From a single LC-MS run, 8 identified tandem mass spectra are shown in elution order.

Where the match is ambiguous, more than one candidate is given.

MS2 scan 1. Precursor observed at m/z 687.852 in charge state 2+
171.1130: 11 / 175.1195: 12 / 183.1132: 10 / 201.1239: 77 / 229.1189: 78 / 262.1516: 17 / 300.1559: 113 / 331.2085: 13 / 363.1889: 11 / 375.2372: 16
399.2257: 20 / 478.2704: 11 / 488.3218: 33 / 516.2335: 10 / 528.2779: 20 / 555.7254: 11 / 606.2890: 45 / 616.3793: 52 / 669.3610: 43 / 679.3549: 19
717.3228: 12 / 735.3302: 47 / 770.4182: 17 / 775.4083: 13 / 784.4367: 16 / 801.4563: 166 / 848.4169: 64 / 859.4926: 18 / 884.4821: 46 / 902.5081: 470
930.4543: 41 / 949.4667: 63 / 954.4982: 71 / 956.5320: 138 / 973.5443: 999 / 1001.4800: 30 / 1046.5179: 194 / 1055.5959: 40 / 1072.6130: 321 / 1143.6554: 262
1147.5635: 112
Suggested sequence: QVTPTIEGWSEK
Certainty: probable, 90%
Identified fragments:
171.1130: 11 "none" / 175.1195: 12 "none" / 183.1132: 10 "none" / 201.1239: 77 "none" / 229.1189: 78 "none" / 262.1516: 17 "none" / 300.1559: 113 "none" / 331.2085: 13 "none" / 363.1889: 11 "y(3)" / 375.2372: 16 "none"
399.2257: 20 "none" / 478.2704: 11 "none" / 488.3218: 33 "none" / 516.2335: 10 "none" / 528.2779: 20 "none" / 555.7254: 11 "none" / 606.2890: 45 "y(5)" / 616.3793: 52 "none" / 669.3610: 43 "none" / 679.3549: 19 "none"
717.3228: 12 "y(6)-H2O" / 735.3302: 47 "y(6)" / 770.4182: 17 "none" / 775.4083: 13 "none" / 784.4367: 16 "none" / 801.4563: 166 "none" / 848.4169: 64 "y(7)" / 859.4926: 18 "none" / 884.4821: 46 "none" / 902.5081: 470 "none"
930.4543: 41 "none" / 949.4667: 63 "y(8)" / 954.4982: 71 "none" / 956.5320: 138 "none" / 973.5443: 999 "none" / 1001.4800: 30 "none" / 1046.5179: 194 "y(9)" / 1055.5959: 40 "none" / 1072.6130: 321 "none" / 1143.6554: 262 "none"
1147.5635: 112 "y(10)"
Probably mixed in: DIAVATNAQLISR, 2+, precursor 686.38. Ions: y(1) 175.1195, b(2) 229.1189, y(2) 262.1516, b(3) 300.1559, y(3) 375.2372, b(4) 399.2257, y(4) 488.3218, y(5) 616.3793, y(7) 801.4563, y(8) 902.5081, y(9) 973.5443, y(10) 1072.6130, y(11) 1143.6554

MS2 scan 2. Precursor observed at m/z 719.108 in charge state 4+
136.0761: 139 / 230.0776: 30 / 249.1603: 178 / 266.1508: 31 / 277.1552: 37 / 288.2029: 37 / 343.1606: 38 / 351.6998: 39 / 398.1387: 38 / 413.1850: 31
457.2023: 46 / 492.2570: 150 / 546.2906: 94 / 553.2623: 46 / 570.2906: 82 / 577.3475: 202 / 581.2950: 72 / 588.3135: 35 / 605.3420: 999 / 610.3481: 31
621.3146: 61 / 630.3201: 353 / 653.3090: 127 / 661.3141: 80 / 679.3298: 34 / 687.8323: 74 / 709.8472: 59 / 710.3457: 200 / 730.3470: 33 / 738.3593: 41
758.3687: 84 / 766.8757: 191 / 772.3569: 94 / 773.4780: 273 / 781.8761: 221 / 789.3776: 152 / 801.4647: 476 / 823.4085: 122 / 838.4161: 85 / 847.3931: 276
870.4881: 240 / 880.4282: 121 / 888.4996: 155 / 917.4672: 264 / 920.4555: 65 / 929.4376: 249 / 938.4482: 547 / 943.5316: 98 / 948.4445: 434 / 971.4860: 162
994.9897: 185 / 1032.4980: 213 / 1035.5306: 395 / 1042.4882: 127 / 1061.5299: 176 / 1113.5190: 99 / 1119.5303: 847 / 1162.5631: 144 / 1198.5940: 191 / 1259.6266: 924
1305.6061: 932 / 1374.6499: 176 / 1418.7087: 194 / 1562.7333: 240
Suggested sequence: RATYIPVSM[+15.9949]YLSTDPTLTHEYEAAK
Certainty: confident, 99%
Identified fragments:
136.0761: 139 "imm. Y" / 230.0776: 30 "none" / 249.1603: 178 "none" / 266.1508: 31 "none" / 277.1552: 37 "none" / 288.2029: 37 "none" / 343.1606: 38 "none" / 351.6998: 39 "b(6)++" / 398.1387: 38 "internal-SM[+15.9949]Y" / 413.1850: 31 "none"
457.2023: 46 "none" / 492.2570: 150 "b(4)" / 546.2906: 94 "none" / 553.2623: 46 "none" / 570.2906: 82 "none" / 577.3475: 202 "a(5)" / 581.2950: 72 "y(5)" / 588.3135: 35 "b(5)-NH3" / 605.3420: 999 "b(5)" / 610.3481: 31 "none"
621.3146: 61 "y(11)-H2O++" / 630.3201: 353 "y(11)++" / 653.3090: 127 "none" / 661.3141: 80 "none" / 679.3298: 34 "y(12)-NH3++" / 687.8323: 74 "y(12)++" / 709.8472: 59 "none" / 710.3457: 200 "y(6)" / 730.3470: 33 "none" / 738.3593: 41 "y(13)++"
758.3687: 84 "none" / 766.8757: 191 "none" / 772.3569: 94 "none" / 773.4780: 273 "none" / 781.8761: 221 "y(14)++" / 789.3776: 152 "none" / 801.4647: 476 "b(7)" / 823.4085: 122 "none" / 838.4161: 85 "y(15)++" / 847.3931: 276 "y(7)"
870.4881: 240 "b(8)-H2O" / 880.4282: 121 "none" / 888.4996: 155 "b(8)" / 917.4672: 264 "none" / 920.4555: 65 "none" / 929.4376: 249 "none" / 938.4482: 547 "none" / 943.5316: 98 "none" / 948.4445: 434 "y(8)" / 971.4860: 162 "none"
994.9897: 185 "none" / 1032.4980: 213 "none" / 1035.5306: 395 "b(9)" / 1042.4882: 127 "none" / 1061.5299: 176 "y(9)" / 1113.5190: 99 "none" / 1119.5303: 847 "none" / 1162.5631: 144 "y(10)" / 1198.5940: 191 "b(10)" / 1259.6266: 924 "y(11)"
1305.6061: 932 "none" / 1374.6499: 176 "y(12)" / 1418.7087: 194 "none" / 1562.7333: 240 "y(14)"
Probably mixed in: YLDNLNLWSDKQDEELR, 3+, precursor 717.69. Ions: b(2) 277.1552, y(2) 288.2029, y(4) 546.2906, y(5) 661.3141, y(6) 789.3776, y(7) 917.4672, y(8) 1032.4980, y(9) 1119.5303, y(10) 1305.6061

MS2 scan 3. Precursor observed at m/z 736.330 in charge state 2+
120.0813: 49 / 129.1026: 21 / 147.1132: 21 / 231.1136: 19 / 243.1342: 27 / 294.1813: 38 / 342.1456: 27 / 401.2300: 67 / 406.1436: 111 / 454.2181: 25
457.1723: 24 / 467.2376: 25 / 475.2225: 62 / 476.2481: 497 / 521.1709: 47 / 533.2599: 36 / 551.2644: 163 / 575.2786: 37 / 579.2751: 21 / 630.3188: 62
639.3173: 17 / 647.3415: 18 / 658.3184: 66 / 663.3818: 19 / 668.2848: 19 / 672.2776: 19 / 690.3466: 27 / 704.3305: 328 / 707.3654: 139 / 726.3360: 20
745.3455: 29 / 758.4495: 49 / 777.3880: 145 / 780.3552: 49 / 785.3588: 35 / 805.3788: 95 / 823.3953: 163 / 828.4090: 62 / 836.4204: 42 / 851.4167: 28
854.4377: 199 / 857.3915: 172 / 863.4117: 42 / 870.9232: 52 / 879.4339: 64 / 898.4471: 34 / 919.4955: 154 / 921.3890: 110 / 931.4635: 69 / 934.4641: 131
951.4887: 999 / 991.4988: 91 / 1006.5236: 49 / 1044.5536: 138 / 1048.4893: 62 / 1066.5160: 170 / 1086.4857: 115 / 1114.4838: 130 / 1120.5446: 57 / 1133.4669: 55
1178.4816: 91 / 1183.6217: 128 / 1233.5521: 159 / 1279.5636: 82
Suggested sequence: [-17.0265]-QFM[+15.9949]DPFRPC[+57.0215]FK
Certainty: confident, 99%
Identified fragments:
120.0813: 49 "imm. F" / 129.1026: 21 "y(1)-H2O" / 147.1132: 21 "y(1)" / 231.1136: 19 "a(2)" / 243.1342: 27 "none" / 294.1813: 38 "y(2)" / 342.1456: 27 "b(3)-CH4SO" / 401.2300: 67 "internal-PFR" / 406.1436: 111 "b(3)" / 454.2181: 25 "y(3)"
457.1723: 24 "b(4)-CH4SO" / 467.2376: 25 "none" / 475.2225: 62 "none" / 476.2481: 497 "y(7)++" / 521.1709: 47 "b(4)" / 533.2599: 36 "none" / 551.2644: 163 "y(4)" / 575.2786: 37 "none" / 579.2751: 21 "none" / 630.3188: 62 "none"
639.3173: 17 "none" / 647.3415: 18 "none" / 658.3184: 66 "internal-PFRPC[+57.0215]" / 663.3818: 19 "none" / 668.2848: 19 "none" / 672.2776: 19 "none" / 690.3466: 27 "y(5)-NH3" / 704.3305: 328 "precursor-CH4SO++" / 707.3654: 139 "y(5)" / 726.3360: 20 "none"
745.3455: 29 "none" / 758.4495: 49 "none" / 777.3880: 145 "none" / 780.3552: 49 "none" / 785.3588: 35 "none" / 805.3788: 95 "internal-PFRPC[+57.0215]F" / 823.3953: 163 "none" / 828.4090: 62 "none" / 836.4204: 42 "none" / 851.4167: 28 "none"
854.4377: 199 "y(6)" / 857.3915: 172 "b(7)-CH4SO" / 863.4117: 42 "none" / 870.9232: 52 "none" / 879.4339: 64 "none" / 898.4471: 34 "none" / 919.4955: 154 "none" / 921.3890: 110 "b(7)" / 931.4635: 69 "none" / 934.4641: 131 "y(7)-NH3"
951.4887: 999 "y(7)" / 991.4988: 91 "none" / 1006.5236: 49 "none" / 1044.5536: 138 "none" / 1048.4893: 62 "none" / 1066.5160: 170 "y(8)" / 1086.4857: 115 "none" / 1114.4838: 130 "b(9)-CH4SO" / 1120.5446: 57 "none" / 1133.4669: 55 "none"
1178.4816: 91 "b(9)" / 1183.6217: 128 "none" / 1233.5521: 159 "none" / 1279.5636: 82 "none"

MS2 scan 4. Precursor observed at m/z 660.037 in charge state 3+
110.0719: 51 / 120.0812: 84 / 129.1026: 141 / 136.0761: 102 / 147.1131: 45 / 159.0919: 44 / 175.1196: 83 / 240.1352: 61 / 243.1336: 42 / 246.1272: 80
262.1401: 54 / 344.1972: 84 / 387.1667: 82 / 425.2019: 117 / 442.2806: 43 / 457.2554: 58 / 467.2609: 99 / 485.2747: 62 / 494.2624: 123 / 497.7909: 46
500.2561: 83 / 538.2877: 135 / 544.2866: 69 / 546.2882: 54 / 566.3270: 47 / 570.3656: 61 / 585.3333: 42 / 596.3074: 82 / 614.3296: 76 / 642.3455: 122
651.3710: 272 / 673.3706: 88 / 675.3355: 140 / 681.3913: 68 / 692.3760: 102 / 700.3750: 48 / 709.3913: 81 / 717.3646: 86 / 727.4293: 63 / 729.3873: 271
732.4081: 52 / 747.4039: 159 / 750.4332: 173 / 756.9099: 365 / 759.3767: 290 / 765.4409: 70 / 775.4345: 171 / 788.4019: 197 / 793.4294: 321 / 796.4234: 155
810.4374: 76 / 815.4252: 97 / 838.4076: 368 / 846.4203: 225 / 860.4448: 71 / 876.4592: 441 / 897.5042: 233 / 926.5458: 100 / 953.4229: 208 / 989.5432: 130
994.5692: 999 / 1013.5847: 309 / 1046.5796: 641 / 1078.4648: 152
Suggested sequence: EQKVELEKPFVLLYDK
Certainty: confident, 99%
Identified fragments:
110.0719: 51 "none" / 120.0812: 84 "imm. F" / 129.1026: 141 "y(1)-H2O" / 136.0761: 102 "imm. Y" / 147.1131: 45 "y(1)" / 159.0919: 44 "none" / 175.1196: 83 "none" / 240.1352: 61 "none" / 243.1336: 42 "none" / 246.1272: 80 "none"
262.1401: 54 "y(2)" / 344.1972: 84 "internal-PFV" / 387.1667: 82 "none" / 425.2019: 117 "y(3)" / 442.2806: 43 "none" / 457.2554: 58 "none" / 467.2609: 99 "b(4)-H2O" / 485.2747: 62 "b(4)" / 494.2624: 123 "none" / 497.7909: 46 "y(8)++"
500.2561: 83 "none" / 538.2877: 135 "y(4)" / 544.2866: 69 "none" / 546.2882: 54 "none" / 566.3270: 47 "none" / 570.3656: 61 "internal-PFVLL" / 585.3333: 42 "none" / 596.3074: 82 "b(5)-H2O" / 614.3296: 76 "none" / 642.3455: 122 "none"
651.3710: 272 "y(5)" / 673.3706: 88 "none" / 675.3355: 140 "none" / 681.3913: 68 "none" / 692.3760: 102 "none" / 700.3750: 48 "none" / 709.3913: 81 "b(6)-H2O" / 717.3646: 86 "none" / 727.4293: 63 "none" / 729.3873: 271 "none"
732.4081: 52 "none" / 747.4039: 159 "y(12)++" / 750.4332: 173 "y(6)" / 756.9099: 365 "none" / 759.3767: 290 "none" / 765.4409: 70 "none" / 775.4345: 171 "none" / 788.4019: 197 "none" / 793.4294: 321 "none" / 796.4234: 155 "none"
810.4374: 76 "none" / 815.4252: 97 "none" / 838.4076: 368 "none" / 846.4203: 225 "none" / 860.4448: 71 "none" / 876.4592: 441 "none" / 897.5042: 233 "y(7)" / 926.5458: 100 "none" / 953.4229: 208 "none" / 989.5432: 130 "precursor++"
994.5692: 999 "y(8)" / 1013.5847: 309 "none" / 1046.5796: 641 "none" / 1078.4648: 152 "none"

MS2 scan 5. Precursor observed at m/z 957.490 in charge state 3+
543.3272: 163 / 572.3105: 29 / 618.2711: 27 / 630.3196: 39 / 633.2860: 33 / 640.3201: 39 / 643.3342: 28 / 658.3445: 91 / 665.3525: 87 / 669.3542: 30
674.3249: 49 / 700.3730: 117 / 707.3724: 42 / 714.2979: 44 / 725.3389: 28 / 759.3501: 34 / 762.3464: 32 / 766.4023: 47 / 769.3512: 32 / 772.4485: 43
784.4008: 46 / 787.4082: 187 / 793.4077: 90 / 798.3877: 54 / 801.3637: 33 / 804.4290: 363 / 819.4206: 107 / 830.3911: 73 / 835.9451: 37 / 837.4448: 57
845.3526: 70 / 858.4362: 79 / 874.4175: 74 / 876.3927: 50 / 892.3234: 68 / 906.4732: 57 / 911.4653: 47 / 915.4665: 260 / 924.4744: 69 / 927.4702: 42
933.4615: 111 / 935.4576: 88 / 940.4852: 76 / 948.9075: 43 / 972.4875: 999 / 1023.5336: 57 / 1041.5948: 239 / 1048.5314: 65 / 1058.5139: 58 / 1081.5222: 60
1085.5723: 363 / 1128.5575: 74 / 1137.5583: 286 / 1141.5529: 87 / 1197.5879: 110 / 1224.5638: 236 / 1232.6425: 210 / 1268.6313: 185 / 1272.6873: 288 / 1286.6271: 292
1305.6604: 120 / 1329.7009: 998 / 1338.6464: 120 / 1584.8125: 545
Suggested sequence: TPLVGPGGSASFGSAPGTPFLGGASGAQTPAR
Certainty: probable, 90%
Identified fragments:
543.3272: 163 "none" / 572.3105: 29 "y(5)" / 618.2711: 27 "none" / 630.3196: 39 "none" / 633.2860: 33 "none" / 640.3201: 39 "none" / 643.3342: 28 "none" / 658.3445: 91 "none" / 665.3525: 87 "y(14)++" / 669.3542: 30 "none"
674.3249: 49 "none" / 700.3730: 117 "y(7)" / 707.3724: 42 "y(15)-NH3++" / 714.2979: 44 "none" / 725.3389: 28 "none" / 759.3501: 34 "none" / 762.3464: 32 "none" / 766.4023: 47 "b(9)" / 769.3512: 32 "none" / 772.4485: 43 "none"
784.4008: 46 "y(17)-NH3++" / 787.4082: 187 "y(8)" / 793.4077: 90 "none" / 798.3877: 54 "none" / 801.3637: 33 "none" / 804.4290: 363 "none" / 819.4206: 107 "b(10)-H2O" / 830.3911: 73 "none" / 835.9451: 37 "none" / 837.4448: 57 "b(10)"
845.3526: 70 "none" / 858.4362: 79 "y(9)" / 874.4175: 74 "none" / 876.3927: 50 "none" / 892.3234: 68 "none" / 906.4732: 57 "b(11)-H2O" / 911.4653: 47 "none" / 915.4665: 260 "y(10)" / 924.4744: 69 "b(11)" / 927.4702: 42 "none"
933.4615: 111 "none" / 935.4576: 88 "none" / 940.4852: 76 "none" / 948.9075: 43 "none" / 972.4875: 999 "y(11)" / 1023.5336: 57 "none" / 1041.5948: 239 "none" / 1048.5314: 65 "none" / 1058.5139: 58 "none" / 1081.5222: 60 "none"
1085.5723: 363 "y(12)" / 1128.5575: 74 "b(13)" / 1137.5583: 286 "none" / 1141.5529: 87 "none" / 1197.5879: 110 "b(14)-H2O" / 1224.5638: 236 "none" / 1232.6425: 210 "y(13)" / 1268.6313: 185 "b(15)-H2O" / 1272.6873: 288 "none" / 1286.6271: 292 "b(15)"
1305.6604: 120 "none" / 1329.7009: 998 "y(14)" / 1338.6464: 120 "none" / 1584.8125: 545 "y(17)"

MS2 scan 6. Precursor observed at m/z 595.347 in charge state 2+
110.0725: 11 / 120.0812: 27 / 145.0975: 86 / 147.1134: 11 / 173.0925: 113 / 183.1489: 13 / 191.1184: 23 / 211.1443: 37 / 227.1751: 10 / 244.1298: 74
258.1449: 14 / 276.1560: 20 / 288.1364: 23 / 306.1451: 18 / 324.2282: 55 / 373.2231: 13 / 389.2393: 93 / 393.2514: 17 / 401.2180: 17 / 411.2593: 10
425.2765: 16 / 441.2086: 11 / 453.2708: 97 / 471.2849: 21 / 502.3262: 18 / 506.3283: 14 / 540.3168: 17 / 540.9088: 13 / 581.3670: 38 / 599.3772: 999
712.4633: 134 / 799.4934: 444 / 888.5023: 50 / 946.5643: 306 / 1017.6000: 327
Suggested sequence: TAAFSIPLLEK
Certainty: confident, 99%
Identified fragments:
110.0725: 11 "none" / 120.0812: 27 "imm. F" / 145.0975: 86 "a(2)" / 147.1134: 11 "y(1)" / 173.0925: 113 "b(2)" / 183.1489: 13 "internal-IP-CO" / 191.1184: 23 "none" / 211.1443: 37 "internal-IP" / 227.1751: 10 "internal-LL" / 244.1298: 74 "b(3)"
258.1449: 14 "y(2)-H2O" / 276.1560: 20 "y(2)" / 288.1364: 23 "internal-AFS-H2O" / 306.1451: 18 "internal-AFS" / 324.2282: 55 "internal-IPL" / 373.2231: 13 "none" / 389.2393: 93 "y(3)" / 393.2514: 17 "none" / 401.2180: 17 "none" / 411.2593: 10 "internal-SIPL"
425.2765: 16 "none" / 441.2086: 11 "none" / 453.2708: 97 "internal-PLLE" / 471.2849: 21 "none" / 502.3262: 18 "y(4)" / 506.3283: 14 "none" / 540.3168: 17 "none" / 540.9088: 13 "none" / 581.3670: 38 "y(5)-H2O" / 599.3772: 999 "y(5)"
712.4633: 134 "y(6)" / 799.4934: 444 "y(7)" / 888.5023: 50 "none" / 946.5643: 306 "y(8)" / 1017.6000: 327 "y(9)"

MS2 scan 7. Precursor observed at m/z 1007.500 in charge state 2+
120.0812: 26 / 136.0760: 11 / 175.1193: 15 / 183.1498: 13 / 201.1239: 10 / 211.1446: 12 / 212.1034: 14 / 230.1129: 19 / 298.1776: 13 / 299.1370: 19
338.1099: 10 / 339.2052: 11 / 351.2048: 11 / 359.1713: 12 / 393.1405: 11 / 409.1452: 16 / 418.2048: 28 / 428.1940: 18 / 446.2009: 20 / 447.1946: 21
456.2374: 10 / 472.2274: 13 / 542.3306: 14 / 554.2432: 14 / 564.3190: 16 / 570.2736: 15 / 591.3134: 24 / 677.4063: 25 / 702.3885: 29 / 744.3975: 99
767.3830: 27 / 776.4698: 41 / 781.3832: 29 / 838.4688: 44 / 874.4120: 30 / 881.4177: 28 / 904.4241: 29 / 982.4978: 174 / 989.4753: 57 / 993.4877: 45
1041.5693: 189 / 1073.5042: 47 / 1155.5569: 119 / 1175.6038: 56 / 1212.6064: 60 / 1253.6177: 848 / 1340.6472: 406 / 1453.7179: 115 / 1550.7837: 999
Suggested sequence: QTSFPLSPSSPSSFFELR
Certainty: probable, 90%
Identified fragments:
120.0812: 26 "imm. F" / 136.0760: 11 "none" / 175.1193: 15 "y(1)" / 183.1498: 13 "internal-PL-CO" / 201.1239: 10 "internal-LS" / 211.1446: 12 "internal-PL" / 212.1034: 14 "b(2)-H2O" / 230.1129: 19 "b(2)" / 298.1776: 13 "internal-PLS" / 299.1370: 19 "b(3)-H2O"
338.1099: 10 "none" / 339.2052: 11 "none" / 351.2048: 11 "none" / 359.1713: 12 "none" / 393.1405: 11 "none" / 409.1452: 16 "none" / 418.2048: 28 "none" / 428.1940: 18 "none" / 446.2009: 20 "b(4)-H2O" / 447.1946: 21 "none"
456.2374: 10 "none" / 472.2274: 13 "none" / 542.3306: 14 "none" / 554.2432: 14 "none" / 564.3190: 16 "y(4)" / 570.2736: 15 "y(10)-NH3++" / 591.3134: 24 "none" / 677.4063: 25 "none" / 702.3885: 29 "none" / 744.3975: 99 "none"
767.3830: 27 "y(14)-NH3++" / 776.4698: 41 "none" / 781.3832: 29 "y(6)-NH3" / 838.4688: 44 "none" / 874.4120: 30 "none" / 881.4177: 28 "none" / 904.4241: 29 "none" / 982.4978: 174 "y(8)" / 989.4753: 57 "none" / 993.4877: 45 "none"
1041.5693: 189 "none" / 1073.5042: 47 "none" / 1155.5569: 119 "none" / 1175.6038: 56 "none" / 1212.6064: 60 "none" / 1253.6177: 848 "y(11)" / 1340.6472: 406 "y(12)" / 1453.7179: 115 "y(13)" / 1550.7837: 999 "y(14)"

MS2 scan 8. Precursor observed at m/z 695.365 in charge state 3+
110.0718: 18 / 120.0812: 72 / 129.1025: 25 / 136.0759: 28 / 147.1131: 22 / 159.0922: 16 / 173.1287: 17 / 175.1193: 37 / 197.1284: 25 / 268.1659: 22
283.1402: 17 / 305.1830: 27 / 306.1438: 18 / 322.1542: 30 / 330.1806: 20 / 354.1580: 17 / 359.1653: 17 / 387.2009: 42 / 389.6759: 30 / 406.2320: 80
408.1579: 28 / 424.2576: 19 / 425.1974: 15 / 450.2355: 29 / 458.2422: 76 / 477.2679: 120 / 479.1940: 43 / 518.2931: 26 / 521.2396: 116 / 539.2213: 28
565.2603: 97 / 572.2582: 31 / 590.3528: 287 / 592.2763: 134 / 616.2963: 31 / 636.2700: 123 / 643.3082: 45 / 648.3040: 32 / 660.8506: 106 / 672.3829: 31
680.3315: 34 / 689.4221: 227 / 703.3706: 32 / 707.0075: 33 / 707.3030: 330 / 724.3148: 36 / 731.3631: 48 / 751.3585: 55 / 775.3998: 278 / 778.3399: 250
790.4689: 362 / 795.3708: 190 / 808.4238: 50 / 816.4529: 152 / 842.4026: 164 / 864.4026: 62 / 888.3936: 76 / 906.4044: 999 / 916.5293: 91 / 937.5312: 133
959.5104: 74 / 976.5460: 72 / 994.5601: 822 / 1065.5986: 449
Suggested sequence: APM[+15.9949]YLDAQIAGFTVLATSAK
Certainty: confident, 99%
Identified fragments:
110.0718: 18 "none" / 120.0812: 72 "imm. F" / 129.1025: 25 "y(1)-H2O" / 136.0759: 28 "imm. Y" / 147.1131: 22 "y(1)" / 159.0922: 16 "none" / 173.1287: 17 "none" / 175.1193: 37 "none" / 197.1284: 25 "none" / 268.1659: 22 "none"
283.1402: 17 "none" / 305.1830: 27 "y(3)" / 306.1438: 18 "internal-GFT" / 322.1542: 30 "none" / 330.1806: 20 "none" / 354.1580: 17 "none" / 359.1653: 17 "none" / 387.2009: 42 "none" / 389.6759: 30 "none" / 406.2320: 80 "y(4)"
408.1579: 28 "internal-PM[+15.9949]Y" / 424.2576: 19 "none" / 425.1974: 15 "none" / 450.2355: 29 "none" / 458.2422: 76 "none" / 477.2679: 120 "y(5)" / 479.1940: 43 "b(4)" / 518.2931: 26 "none" / 521.2396: 116 "none" / 539.2213: 28 "internal-M[+15.9949]YLD"
565.2603: 97 "none" / 572.2582: 31 "none" / 590.3528: 287 "y(6)" / 592.2763: 134 "b(5)" / 616.2963: 31 "none" / 636.2700: 123 "internal-PM[+15.9949]YLD" / 643.3082: 45 "b(6)-CH4SO" / 648.3040: 32 "none" / 660.8506: 106 "none" / 672.3829: 31 "none"
680.3315: 34 "none" / 689.4221: 227 "y(7)" / 703.3706: 32 "none" / 707.0075: 33 "none" / 707.3030: 330 "b(6)" / 724.3148: 36 "none" / 731.3631: 48 "none" / 751.3585: 55 "none" / 775.3998: 278 "none" / 778.3399: 250 "b(7)"
790.4689: 362 "y(8)" / 795.3708: 190 "none" / 808.4238: 50 "none" / 816.4529: 152 "none" / 842.4026: 164 "b(8)-CH4SO" / 864.4026: 62 "none" / 888.3936: 76 "b(8)-H2O" / 906.4044: 999 "b(8)" / 916.5293: 91 "none" / 937.5312: 133 "y(9)"
959.5104: 74 "none" / 976.5460: 72 "y(10)-H2O" / 994.5601: 822 "y(10)" / 1065.5986: 449 "y(11)"

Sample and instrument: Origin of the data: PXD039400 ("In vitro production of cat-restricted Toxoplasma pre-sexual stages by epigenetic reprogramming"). The study's record names Homo sapiens and Toxoplasma gondii RH. Conditions of this sample: strain: RH AP2XII-1 mAID / AP2XI-2 mAID; material: infected human foreskin fibroblast cells; genotype: AP2XII-1 and AP2XI-2 conditional double knockdown (auxin-inducible degron); treatment: indole-3-acetic acid (AP2 depletion); time: 48 h; medium: DMEM with 10% fetal bovine serum. Proteolysis: trypsin. Note that the instrument was Q Exactive HF.